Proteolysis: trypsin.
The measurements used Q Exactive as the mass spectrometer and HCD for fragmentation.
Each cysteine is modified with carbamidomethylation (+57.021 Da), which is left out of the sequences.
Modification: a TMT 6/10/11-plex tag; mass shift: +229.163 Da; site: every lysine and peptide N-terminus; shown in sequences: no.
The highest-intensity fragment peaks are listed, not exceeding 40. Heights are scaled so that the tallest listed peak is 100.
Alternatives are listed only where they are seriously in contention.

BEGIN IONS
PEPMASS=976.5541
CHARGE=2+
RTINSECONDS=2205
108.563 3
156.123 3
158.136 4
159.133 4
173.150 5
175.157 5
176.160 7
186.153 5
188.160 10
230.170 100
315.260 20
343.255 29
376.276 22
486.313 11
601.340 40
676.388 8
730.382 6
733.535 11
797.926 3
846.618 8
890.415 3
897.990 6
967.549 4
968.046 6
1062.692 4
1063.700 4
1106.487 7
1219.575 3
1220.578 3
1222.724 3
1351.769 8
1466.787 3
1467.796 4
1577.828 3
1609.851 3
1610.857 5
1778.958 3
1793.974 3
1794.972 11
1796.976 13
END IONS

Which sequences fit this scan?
{"LE[Methyl]DECSELKK": "90%"}

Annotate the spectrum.
whole tag at 230.170, a1 at 315.260, b1 at 343.255, y1 at 376.276, b2 at 486.313, b3 at 601.340, y7++ at 676.388, b4 at 730.382, y2 at 733.535, y3 at 846.618, b5 at 890.415, prec-H2O++ at 967.549, prec-NH3++ at 968.046, y5 at 1062.692, y5 isotope at 1063.700, b7 at 1106.487, b8 at 1219.575, b8 isotope at 1220.578, y6 at 1222.724, y7 at 1351.769, y8 at 1466.787, y8 isotope at 1467.796, y9 at 1609.851, y9 isotope at 1610.857

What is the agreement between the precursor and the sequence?
Expected m/z 976.5525; deviation +1.6 ppm.

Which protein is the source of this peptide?
Myosin-2 (Myh2, G3UW82), residues 950 to 959; the same sequence is also encoded elsewhere (other genes: 6).